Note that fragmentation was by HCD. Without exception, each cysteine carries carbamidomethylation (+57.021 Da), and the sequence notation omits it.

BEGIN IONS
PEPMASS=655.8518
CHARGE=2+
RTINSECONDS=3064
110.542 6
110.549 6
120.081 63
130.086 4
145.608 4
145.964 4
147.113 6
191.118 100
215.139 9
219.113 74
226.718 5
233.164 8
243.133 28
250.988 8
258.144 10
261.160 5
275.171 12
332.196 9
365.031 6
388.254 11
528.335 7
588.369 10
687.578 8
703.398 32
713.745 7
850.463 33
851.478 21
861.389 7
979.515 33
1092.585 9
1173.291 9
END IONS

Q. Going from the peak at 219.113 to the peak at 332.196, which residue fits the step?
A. gap=113.083; residue=leucine or isoleucine (L/I); residue mass=113.084

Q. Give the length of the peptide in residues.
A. Peptide length = 11 residues.

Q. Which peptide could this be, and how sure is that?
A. AFLEFDSIIQK - 99%

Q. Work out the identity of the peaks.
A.
  120.081 imm. F
  130.086 y1-NH3
  147.113 y1
  191.118 a2
  215.139 internal-LE-CO
  219.113 b2
  233.164 internal-FL-CO
  243.133 internal-LE
  258.144 y2-NH3
  261.160 internal-FL
  275.171 y2
  332.196 b3
  388.254 y3
  588.369 y5
  703.398 y6
  850.463 y7
  979.515 y8
  1092.585 y9

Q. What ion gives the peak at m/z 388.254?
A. What appears at m/z 388.254 is y3, namely the last 3 residues (IQK), charge 1+.

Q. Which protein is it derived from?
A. Vesicle-trafficking protein SEC22c (SEC22C, Q9BRL7), residues 111 to 121.